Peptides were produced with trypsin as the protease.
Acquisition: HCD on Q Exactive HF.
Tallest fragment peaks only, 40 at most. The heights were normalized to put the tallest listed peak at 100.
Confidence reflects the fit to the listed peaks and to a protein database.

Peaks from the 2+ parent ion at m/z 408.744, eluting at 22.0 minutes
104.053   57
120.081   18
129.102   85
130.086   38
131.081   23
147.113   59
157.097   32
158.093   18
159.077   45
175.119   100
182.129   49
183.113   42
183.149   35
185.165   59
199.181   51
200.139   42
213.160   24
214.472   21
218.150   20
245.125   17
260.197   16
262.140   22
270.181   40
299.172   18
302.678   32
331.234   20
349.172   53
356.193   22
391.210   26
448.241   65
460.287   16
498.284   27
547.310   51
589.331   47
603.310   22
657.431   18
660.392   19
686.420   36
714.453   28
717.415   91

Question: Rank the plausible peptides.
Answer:
1. VGLVVSDK, probability 0.99

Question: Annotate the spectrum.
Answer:
a2 129.10
y1-NH3 130.09
y1 147.11
b2 157.10
y2 262.14
b3 270.18
y3 349.17
y4 448.24
y5 547.31
y6 660.39
y7 717.42

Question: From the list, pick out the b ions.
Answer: b2 and b3.